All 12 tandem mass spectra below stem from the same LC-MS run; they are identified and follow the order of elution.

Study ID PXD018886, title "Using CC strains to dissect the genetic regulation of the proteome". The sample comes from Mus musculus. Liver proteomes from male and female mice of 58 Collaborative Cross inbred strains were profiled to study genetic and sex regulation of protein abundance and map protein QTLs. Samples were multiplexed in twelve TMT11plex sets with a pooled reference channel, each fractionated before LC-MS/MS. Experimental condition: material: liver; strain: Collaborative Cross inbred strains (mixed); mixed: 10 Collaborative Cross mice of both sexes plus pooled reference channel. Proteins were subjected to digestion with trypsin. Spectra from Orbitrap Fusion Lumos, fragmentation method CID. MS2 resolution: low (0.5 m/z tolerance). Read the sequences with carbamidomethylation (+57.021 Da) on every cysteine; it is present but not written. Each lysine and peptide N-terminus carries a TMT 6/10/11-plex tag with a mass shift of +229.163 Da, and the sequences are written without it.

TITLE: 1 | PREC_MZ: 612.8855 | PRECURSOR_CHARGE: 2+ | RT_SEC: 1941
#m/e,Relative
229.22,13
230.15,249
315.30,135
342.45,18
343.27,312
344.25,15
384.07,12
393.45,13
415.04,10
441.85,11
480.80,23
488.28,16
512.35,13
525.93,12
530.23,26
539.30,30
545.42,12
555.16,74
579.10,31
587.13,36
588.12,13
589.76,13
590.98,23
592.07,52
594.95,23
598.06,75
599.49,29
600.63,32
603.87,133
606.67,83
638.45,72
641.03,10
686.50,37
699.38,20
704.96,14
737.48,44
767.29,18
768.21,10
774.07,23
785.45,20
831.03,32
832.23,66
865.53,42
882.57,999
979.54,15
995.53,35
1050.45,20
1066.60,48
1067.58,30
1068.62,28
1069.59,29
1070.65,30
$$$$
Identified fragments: y_6 at 686.50 | y_7 at 785.45 | y_8 at 882.57 | b_1 at 343.27 | b_3 at 539.30 | b_4 at 638.45 | b_5 at 737.48 | b_6 at 865.53 | a_1 at 315.30 | p-H2O 2+ at 603.87
Proposed peptide: LPVVVQNAR 99%

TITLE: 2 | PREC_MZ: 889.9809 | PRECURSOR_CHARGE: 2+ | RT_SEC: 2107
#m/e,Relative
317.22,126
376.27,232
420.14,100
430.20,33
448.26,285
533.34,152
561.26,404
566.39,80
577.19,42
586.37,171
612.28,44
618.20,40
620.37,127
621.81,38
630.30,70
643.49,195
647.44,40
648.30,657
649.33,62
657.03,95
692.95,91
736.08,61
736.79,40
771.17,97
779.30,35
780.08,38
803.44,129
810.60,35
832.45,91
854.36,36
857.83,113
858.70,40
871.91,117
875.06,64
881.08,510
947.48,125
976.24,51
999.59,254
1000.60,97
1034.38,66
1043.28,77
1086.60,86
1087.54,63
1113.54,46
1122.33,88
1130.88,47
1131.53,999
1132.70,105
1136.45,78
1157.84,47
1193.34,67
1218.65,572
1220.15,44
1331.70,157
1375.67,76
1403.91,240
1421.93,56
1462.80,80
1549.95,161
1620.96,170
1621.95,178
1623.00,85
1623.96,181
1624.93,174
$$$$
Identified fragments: y_1 at 376.27 | y_3 at 586.37 | y_4 at 643.49 | y_5 at 803.44 | y_7 at 947.48 | y_9 at 1131.53 | y_9 2+ at 566.39 | y_10 at 1218.65 | y_11 at 1331.70 | y_12 at 1462.80 | b_1 at 317.22 | b_2 at 448.26 | b_3 at 561.26 | b_4 at 648.30 | b_6 at 832.45 | b_9 at 1136.45 | y_9-H2O at 1113.54 | b_2-H2O at 430.20 | b_4-H2O at 630.30 | a_2 at 420.14 | a_3 at 533.34 | a_4 at 620.37 | a_12 at 1375.67 | p-H2O 2+ at 881.08 | b_4 M+1 at 649.33 | y_9 M+1 at 1132.70
Proposed peptide: SMLSPSGSCGPIK 99%

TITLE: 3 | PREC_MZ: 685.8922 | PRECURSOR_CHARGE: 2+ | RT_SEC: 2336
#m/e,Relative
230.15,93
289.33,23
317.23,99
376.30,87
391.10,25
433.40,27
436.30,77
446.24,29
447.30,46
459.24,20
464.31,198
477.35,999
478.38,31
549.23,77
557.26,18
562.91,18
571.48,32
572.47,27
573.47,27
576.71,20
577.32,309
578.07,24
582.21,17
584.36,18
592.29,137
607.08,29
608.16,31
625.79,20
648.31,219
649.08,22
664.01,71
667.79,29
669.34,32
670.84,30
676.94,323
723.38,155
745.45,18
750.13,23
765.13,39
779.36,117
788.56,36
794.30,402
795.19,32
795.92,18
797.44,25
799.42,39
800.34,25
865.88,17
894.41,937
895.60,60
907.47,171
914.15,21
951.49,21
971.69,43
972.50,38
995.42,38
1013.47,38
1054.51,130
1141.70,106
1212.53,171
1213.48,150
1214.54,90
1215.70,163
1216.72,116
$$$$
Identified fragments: y_1 at 376.30 | y_2 at 477.35 | y_3 at 592.29 | y_4 at 723.38 | y_5 at 794.30 | y_6 at 907.47 | y_7 at 1054.51 | b_1 at 317.23 | b_2 at 464.31 | b_3 at 577.32 | b_4 at 648.31 | b_5 at 779.36 | b_6 at 894.41 | b_7 at 995.42 | y_2-H2O at 459.24 | b_2-H2O at 446.24 | a_2 at 436.30 | a_3 at 549.23 | p-H2O 2+ at 676.94 | y_2 M+1 at 478.38 | y_5 M+1 at 795.19 | b_6 M+1 at 895.60
Proposed peptide: SFIAMDTK 99%

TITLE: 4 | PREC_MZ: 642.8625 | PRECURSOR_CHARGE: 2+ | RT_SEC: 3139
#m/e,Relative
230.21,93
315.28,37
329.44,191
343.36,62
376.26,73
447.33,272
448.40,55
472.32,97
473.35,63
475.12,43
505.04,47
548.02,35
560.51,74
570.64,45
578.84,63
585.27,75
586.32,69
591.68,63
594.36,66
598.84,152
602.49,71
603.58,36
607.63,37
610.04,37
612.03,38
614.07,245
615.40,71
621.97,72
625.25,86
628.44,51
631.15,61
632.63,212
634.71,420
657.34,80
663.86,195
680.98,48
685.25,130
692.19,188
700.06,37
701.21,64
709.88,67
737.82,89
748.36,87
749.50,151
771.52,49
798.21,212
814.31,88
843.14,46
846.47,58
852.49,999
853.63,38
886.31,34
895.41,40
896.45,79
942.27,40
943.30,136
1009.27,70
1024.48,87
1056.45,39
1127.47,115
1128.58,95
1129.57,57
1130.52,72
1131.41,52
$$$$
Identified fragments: y_7 at 942.27 | b_1 at 343.36 | b_2 at 472.32 | b_3 at 585.27 | b_4 at 748.36 | b_5 at 895.41 | a_1 at 315.28 | p-NH3 2+ at 634.71
Proposed peptide: LEIYFQSR 90%

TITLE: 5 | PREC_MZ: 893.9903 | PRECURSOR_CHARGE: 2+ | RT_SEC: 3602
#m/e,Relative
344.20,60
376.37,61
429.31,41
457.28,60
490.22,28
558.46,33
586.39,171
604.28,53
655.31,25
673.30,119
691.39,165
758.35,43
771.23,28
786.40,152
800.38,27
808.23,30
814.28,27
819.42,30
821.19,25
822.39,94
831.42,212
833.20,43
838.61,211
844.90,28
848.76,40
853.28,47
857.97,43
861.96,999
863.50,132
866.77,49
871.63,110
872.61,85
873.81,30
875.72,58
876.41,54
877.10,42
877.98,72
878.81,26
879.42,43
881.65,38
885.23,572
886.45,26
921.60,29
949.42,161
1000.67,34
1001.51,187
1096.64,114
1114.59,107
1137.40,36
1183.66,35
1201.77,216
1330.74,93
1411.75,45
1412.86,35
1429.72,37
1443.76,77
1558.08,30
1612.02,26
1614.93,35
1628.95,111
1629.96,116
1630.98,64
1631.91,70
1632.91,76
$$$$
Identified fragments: y_1 at 376.37 | y_2 at 490.22 | y_3 at 604.28 | y_4 at 691.39 | y_5 at 838.61 | y_6 at 1001.51 | y_7 at 1114.59 | y_8 at 1201.77 | y_9 at 1330.74 | y_10 at 1443.76 | b_1 at 344.20 | b_2 at 457.28 | b_3 at 586.39 | b_4 at 673.30 | b_5 at 786.40 | b_6 at 949.42 | b_7 at 1096.64 | b_10 at 1411.75 | b_4-H2O at 655.31 | a_2 at 429.31 | a_6 at 921.60 | p-H2O 2+ at 885.23 | b_10 M+1 at 1412.86
Proposed peptide: NLESLYFSNNK 99%

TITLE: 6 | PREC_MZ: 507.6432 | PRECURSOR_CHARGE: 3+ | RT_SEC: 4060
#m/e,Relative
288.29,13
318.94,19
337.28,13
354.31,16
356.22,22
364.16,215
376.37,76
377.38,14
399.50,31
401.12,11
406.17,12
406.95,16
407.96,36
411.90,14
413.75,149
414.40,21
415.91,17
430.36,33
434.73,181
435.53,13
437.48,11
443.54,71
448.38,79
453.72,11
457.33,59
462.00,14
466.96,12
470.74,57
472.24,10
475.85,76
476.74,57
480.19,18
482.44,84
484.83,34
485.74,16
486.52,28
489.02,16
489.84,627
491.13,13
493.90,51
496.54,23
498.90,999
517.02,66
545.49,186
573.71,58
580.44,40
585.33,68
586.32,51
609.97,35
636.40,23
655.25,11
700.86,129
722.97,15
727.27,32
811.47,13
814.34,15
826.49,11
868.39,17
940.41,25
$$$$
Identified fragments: y_1 at 376.37 | y_2 at 489.84 | y_3 at 636.40 | b_6 2+ at 407.96 | b_7 2+ at 443.54 | b_7-H2O 2+ or b_7-NH3 2+ at 434.73 | y_1 M+1 at 377.38
Proposed peptide: TAALDIAM(ox)IK 90%

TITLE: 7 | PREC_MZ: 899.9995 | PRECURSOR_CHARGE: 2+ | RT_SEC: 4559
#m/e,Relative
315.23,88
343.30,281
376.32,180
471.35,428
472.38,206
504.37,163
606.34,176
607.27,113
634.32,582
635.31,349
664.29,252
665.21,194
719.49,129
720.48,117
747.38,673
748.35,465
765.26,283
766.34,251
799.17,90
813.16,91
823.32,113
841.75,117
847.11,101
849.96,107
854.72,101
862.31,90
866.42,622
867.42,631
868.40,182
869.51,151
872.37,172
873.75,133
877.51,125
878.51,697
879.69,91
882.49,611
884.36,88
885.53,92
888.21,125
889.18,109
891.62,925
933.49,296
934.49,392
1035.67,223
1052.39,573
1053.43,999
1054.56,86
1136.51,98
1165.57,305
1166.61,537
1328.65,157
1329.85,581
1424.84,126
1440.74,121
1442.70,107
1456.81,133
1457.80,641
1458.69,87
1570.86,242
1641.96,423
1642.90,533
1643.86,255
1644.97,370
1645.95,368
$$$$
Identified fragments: y_1 at 376.32 | y_2 at 504.37 | y_3 at 664.29 | y_4 at 765.26 | y_5 at 866.42 | y_6 at 1052.39 | y_7 at 1165.57 | y_8 at 1328.65 | y_9 at 1456.81 | b_1 at 343.30 | b_2 at 471.35 | b_3 at 634.32 | b_4 at 747.38 | b_5 at 933.49 | a_1 at 315.23 | a_3 at 606.34 | a_4 at 719.49
Proposed peptide: LQYLWTTCQK 99%

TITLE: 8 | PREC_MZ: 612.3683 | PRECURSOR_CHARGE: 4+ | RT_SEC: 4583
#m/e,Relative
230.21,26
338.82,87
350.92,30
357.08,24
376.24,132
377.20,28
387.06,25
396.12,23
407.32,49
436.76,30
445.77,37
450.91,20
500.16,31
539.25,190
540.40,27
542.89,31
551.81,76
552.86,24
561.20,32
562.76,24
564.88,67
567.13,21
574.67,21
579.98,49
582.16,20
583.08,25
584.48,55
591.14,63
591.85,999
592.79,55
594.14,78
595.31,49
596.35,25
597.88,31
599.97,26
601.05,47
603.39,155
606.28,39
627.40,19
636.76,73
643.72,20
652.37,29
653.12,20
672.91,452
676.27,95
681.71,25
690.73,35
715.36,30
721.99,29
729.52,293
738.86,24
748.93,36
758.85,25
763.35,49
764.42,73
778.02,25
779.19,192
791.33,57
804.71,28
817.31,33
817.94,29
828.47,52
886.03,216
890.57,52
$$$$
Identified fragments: y_1 at 376.24 | y_2 at 539.25 | y_3 at 676.27 | y_3 2+ at 338.82 | y_4 at 791.33 | y_7 2+ at 551.81 | y_12 2+ at 817.31 | b_8 2+ at 672.91 | b_9 2+ at 729.52 | b_10 2+ at 779.19 | b_11 2+ at 828.47 | b_12 2+ at 886.03 | y_1 M+1 at 377.20 | y_2 M+1 at 540.40
Proposed peptide: KLISVETDIVVDHYK 99%

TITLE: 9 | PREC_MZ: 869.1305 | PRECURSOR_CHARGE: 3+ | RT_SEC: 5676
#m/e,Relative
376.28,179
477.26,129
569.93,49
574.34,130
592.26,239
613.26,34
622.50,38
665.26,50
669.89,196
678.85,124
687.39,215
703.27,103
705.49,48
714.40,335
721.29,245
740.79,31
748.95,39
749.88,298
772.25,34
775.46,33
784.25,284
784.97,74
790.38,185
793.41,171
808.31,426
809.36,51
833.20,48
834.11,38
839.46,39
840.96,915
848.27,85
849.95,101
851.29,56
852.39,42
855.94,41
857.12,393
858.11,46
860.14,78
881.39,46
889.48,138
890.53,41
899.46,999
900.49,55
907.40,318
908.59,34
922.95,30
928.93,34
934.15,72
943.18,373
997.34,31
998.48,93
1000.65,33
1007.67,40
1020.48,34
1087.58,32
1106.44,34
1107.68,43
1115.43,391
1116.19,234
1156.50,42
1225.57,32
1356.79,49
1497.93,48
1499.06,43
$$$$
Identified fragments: y_1 at 376.28 | y_2 at 477.26 | y_3 at 592.26 | y_4 at 721.29 | y_5 at 808.31 | y_6 at 907.40 | y_7 at 1020.48 | b_4 at 687.39 | b_6 at 881.39 | b_9 at 1156.50 | b_11 2+ at 678.85 | b_12 2+ at 714.40 | b_13 2+ at 749.88 | b_14 2+ at 793.41 | b_15 2+ at 849.95 | b_16 2+ at 899.46 | b_17 2+ at 943.18 | b_20 2+ at 1115.43 | y_3-H2O at 574.34 | y_4-H2O at 703.27 | y_5-H2O at 790.38 | y_6-H2O at 889.48 | b_10-H2O at 1225.57 | b_10-H2O 2+ at 613.26 | b_11-H2O 2+ at 669.89 | b_13-H2O 2+ at 740.79 | b_15-H2O 2+ at 840.96 | b_18-H2O 2+ at 998.48 | b_20-H2O 2+ at 1106.44 | b_5 or b_14-H2O 2+ at 784.25 | y_5 M+1 at 809.36 | y_6-H2O M+1 at 890.53 | y_6 M+1 at 908.59
Proposed peptide: TVQEPPGSMSIAASLVSEDTK 99%

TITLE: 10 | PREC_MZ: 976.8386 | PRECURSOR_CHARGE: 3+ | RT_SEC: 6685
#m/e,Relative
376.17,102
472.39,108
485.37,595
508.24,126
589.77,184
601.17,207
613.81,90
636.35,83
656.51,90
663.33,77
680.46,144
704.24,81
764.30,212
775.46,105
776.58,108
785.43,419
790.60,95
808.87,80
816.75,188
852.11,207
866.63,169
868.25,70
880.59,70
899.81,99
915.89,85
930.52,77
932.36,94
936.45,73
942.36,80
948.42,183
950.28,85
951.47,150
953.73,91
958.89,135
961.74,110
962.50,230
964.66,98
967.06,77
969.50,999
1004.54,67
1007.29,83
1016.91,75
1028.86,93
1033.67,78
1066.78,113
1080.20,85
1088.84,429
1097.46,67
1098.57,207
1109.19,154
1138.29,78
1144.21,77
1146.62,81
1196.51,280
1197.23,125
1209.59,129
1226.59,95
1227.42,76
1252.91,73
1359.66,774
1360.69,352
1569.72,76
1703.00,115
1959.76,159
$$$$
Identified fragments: y_1 at 376.17 | y_4 at 704.24 | y_5 at 775.46 | y_7 at 969.50 | y_7 2+ at 485.37 | y_8 at 1098.57 | y_9 at 1226.59 | y_9 2+ at 613.81 | y_10 2+ at 663.33 | y_12 at 1569.72 | y_12 2+ at 785.43 | y_14 2+ at 948.42 | b_7 at 932.36 | b_8 at 1033.67 | b_9 at 1196.51 | b_10 at 1359.66 | b_10 2+ at 680.46 | b_13 2+ at 852.11 | b_14 2+ at 915.89 | b_15 at 1959.76 | b_16 2+ at 1028.86 | y_7-H2O at 951.47 | y_9-NH3 at 1209.59 | y_12-H2O 2+ at 776.58 | y_9 M+1 at 1227.42 | b_10 M+1 at 1360.69
Proposed peptide: VFPGCAATYYPFVQEPPAAEQK 99%

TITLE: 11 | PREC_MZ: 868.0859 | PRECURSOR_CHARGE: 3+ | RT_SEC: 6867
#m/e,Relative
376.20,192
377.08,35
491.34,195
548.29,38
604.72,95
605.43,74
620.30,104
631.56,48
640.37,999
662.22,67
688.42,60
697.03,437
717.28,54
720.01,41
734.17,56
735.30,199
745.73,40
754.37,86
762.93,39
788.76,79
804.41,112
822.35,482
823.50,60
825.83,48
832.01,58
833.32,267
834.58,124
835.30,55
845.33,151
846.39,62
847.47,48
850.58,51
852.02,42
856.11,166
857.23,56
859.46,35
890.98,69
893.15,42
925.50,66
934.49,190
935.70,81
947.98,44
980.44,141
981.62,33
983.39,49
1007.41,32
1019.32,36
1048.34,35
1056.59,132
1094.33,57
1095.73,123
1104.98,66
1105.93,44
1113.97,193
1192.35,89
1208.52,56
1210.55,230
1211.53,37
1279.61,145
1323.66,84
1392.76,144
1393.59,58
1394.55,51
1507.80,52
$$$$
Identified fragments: y_1 at 376.20 | y_2 at 491.34 | y_3 at 620.30 | y_4 at 735.30 | y_5 at 822.35 | y_8 at 1210.55 | y_9 at 1323.66 | y_9 2+ at 662.22 | b_3 at 605.43 | b_5 at 833.32 | b_6 at 980.44 | b_8 at 1208.52 | b_9 at 1279.61 | b_9 2+ at 640.37 | b_10 at 1392.76 | b_10 2+ at 697.03 | b_11 at 1507.80 | b_11 2+ at 754.37 | b_12 2+ at 834.58 | b_13 2+ at 890.98 | b_14 2+ at 934.49 | b_16 2+ at 1056.59 | y_5-H2O at 804.41 | b_14-H2O 2+ at 925.50 | b_17 2+ or y_17 2+ at 1113.97 | y_5 M+1 at 823.50 | b_6 M+1 at 981.62 | y_8 M+1 at 1211.53 | b_10 M+1 at 1393.59
Proposed peptide: M(ox)VEEVFNNAIDCLSDEDK 99%

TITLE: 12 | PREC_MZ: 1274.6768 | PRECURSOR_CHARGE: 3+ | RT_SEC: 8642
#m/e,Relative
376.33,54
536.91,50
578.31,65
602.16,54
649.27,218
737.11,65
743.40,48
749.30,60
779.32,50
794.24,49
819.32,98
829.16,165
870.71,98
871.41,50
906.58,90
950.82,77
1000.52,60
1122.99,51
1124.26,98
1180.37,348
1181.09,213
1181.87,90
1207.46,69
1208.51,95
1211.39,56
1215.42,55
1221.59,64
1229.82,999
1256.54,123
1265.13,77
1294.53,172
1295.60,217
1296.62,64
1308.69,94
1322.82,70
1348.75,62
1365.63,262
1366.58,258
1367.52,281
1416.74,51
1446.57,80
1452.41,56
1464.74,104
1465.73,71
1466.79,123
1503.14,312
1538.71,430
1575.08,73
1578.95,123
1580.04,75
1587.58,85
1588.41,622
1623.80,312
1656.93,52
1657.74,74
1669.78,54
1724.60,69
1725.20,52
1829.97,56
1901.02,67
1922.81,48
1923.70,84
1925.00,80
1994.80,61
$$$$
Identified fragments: y_1 at 376.33 | y_4 at 649.27 | y_6 at 819.32 | y_9 at 1207.46 | y_10 at 1294.53 | y_11 at 1365.63 | y_12 at 1464.74 | y_16 at 1922.81 | b_7 at 1000.52 | b_14 at 1656.93 | b_14 2+ at 829.16 | b_20 2+ at 1122.99 | b_23 2+ at 1265.13 | b_24 2+ at 1308.69 | b_29 2+ at 1587.58 | y_12-H2O at 1446.57 | y_25-NH3 2+ or y_25-H2O 2+ at 1367.52 | y_11 M+1 at 1366.58 | y_12 M+1 at 1465.73
Proposed peptide: NHPVPILAMVNGLATAAGCQLVASCDIAVASDK 90%